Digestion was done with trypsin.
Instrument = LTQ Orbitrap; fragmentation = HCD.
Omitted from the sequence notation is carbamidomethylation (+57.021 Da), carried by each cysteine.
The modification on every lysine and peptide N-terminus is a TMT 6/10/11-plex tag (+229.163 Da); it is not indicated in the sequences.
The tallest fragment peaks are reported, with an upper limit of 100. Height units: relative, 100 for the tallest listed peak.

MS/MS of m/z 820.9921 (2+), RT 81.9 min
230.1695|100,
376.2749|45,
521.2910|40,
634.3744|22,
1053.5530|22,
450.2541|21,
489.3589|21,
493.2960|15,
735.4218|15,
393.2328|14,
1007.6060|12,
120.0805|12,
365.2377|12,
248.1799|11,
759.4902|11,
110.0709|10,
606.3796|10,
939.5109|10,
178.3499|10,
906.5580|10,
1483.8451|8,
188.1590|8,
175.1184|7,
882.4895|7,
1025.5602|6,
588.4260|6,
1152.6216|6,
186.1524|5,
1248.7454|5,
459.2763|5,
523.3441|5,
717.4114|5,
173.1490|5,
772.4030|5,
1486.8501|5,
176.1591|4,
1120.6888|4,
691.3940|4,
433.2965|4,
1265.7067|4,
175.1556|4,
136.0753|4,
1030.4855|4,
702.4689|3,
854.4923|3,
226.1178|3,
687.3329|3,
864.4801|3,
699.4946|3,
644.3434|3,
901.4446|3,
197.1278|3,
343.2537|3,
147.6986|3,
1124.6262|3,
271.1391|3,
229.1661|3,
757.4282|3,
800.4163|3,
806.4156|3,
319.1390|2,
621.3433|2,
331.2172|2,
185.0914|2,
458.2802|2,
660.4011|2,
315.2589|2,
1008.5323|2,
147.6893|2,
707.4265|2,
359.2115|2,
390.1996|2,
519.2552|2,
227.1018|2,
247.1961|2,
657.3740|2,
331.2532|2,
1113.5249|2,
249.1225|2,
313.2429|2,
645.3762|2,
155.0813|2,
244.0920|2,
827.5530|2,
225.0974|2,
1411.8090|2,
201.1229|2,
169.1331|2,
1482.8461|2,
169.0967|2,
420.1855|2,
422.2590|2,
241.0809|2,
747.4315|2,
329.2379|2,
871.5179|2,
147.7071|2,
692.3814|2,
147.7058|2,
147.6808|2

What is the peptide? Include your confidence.
1. YGAITFGNVLK [very high]

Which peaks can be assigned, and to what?
120.0805,Imm-F
136.0753,Imm-Y
230.1695,cleaved tag
249.1225,int. TF
271.1391,int. GNV
319.1390,int. FGN
365.2377,a1
376.2749,y1
393.2328,b1
420.1855,int. TFGN
422.2590,a2
450.2541,b2
489.3589,y2
493.2960,a3
521.2910,b3
588.4260,y3
606.3796,a4
634.3744,b4
702.4689,y4
707.4265,a5
717.4114,b5-H2O
735.4218,b5
759.4902,y5
854.4923,a6
864.4801,b6-H2O
882.4895,b6
906.5580,y6
939.5109,b7
1007.6060,y7
1025.5602,a8
1053.5530,b8
1120.6888,y8
1124.6262,a9
1152.6216,b9
1248.7454,y10
1265.7067,b10

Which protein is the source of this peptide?
ATP-binding cassette sub-family A member 2 (ABCA2, Q9BZC7, Homo sapiens), residues 1694 to 1704.

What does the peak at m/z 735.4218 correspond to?
m/z 735.4218 corresponds to b5, i.e. the first 5 residues (YGAIT), charge 1+.

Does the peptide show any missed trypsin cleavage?
No.